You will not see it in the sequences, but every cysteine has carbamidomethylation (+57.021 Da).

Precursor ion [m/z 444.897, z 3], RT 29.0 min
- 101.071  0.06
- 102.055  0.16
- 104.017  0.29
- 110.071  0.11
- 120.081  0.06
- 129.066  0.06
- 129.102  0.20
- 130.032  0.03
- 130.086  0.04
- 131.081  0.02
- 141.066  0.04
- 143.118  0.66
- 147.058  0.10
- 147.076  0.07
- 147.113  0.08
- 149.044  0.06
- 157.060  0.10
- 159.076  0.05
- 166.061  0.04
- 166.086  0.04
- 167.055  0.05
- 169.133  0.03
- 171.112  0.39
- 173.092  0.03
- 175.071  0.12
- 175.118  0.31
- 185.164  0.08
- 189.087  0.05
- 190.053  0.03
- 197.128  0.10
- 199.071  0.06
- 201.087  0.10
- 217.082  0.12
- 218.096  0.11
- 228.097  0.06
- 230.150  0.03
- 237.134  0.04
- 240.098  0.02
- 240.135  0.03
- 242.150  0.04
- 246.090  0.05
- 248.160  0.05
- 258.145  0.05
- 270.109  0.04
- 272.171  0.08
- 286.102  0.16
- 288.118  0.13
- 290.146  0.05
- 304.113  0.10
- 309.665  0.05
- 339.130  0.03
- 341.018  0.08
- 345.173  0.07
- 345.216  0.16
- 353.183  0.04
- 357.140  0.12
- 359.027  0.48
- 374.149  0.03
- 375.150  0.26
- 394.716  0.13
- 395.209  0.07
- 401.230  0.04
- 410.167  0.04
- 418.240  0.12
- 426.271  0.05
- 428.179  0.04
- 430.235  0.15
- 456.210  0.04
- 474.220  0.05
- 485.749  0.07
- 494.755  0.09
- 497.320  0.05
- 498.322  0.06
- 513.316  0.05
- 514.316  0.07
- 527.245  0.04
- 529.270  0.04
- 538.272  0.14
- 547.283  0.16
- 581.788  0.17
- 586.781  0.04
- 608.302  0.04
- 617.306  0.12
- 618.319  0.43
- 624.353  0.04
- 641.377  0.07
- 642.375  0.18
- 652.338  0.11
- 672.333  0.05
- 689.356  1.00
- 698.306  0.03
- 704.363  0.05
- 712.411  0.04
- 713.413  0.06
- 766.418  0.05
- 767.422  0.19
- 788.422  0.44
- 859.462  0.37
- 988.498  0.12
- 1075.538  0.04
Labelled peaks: [(102.055, "imm. E"), (131.081, "int AS-CO"), (141.066, "int AS-H2O"), (143.118, "a2"), (147.076, "int SS-CO"), (157.060, "int SS-H2O"), (159.076, "int AS"), (171.112, "b2"), (173.092, "int EA-CO"), (175.071, "int SS"), (175.118, "y1"), (189.087, "int SE-CO"), (199.071, "int SE-H2O"), (201.087, "int EA"), (217.082, "int SE"), (230.150, "a3"), (240.135, "b3-H2O"), (242.150, "int AVA"), (258.145, "b3"), (270.109, "int SEA-H2O"), (286.102, "int SSE-H2O"), (288.118, "int SEA"), (290.146, "y2"), (304.113, "int SSE"), (309.665, "y5^2"), (345.173, "b4"), (375.150, "int ASSE"), (394.716, "y7^2"), (418.240, "y3"), (430.235, "y8^2"), (456.210, "b5-H2O"), (474.220, "b5"), (485.749, "y9-H2O^2"), (494.755, "y9^2"), (527.245, "b6-H2O"), (529.270, "y4-H2O"), (538.272, "y10^2"), (547.283, "y4"), (581.788, "y11^2"), (608.302, "y12-H2O^2"), (617.306, "y12^2"), (618.319, "y5"), (672.333, "y6-NH3"), (689.356, "y6"), (788.422, "y7"), (859.462, "y8"), (988.498, "y9"), (1075.538, "y10")]
Proposed peptide: VASSEAVAAEKDR
Confidence: secure, 99%
Modifications: none; Monoisotopic mass: 1331.6681 Da; Intensity explained: 63%; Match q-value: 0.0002; Protein match: Rab11 family-interacting protein 5 (Rab11fip5, Q8R361); Residues: 437-449; Peptide ends: one end was not made by the enzyme

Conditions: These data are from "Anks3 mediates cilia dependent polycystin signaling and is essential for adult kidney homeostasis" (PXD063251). Sample: Mus musculus. Anti-Anks3 immunoprecipitation with Protein G magnetic beads; SDS-PAGE, 75 kDa band excised, in-gel reduction, alkylation and trypsin digestion; nanoACQUITY C18 nanoLC, Orbitrap HCD MS/MS, label-free quantitation, triplicate injections. Digestion of the proteins employed trypsin. Data were collected on Q Exactive Plus.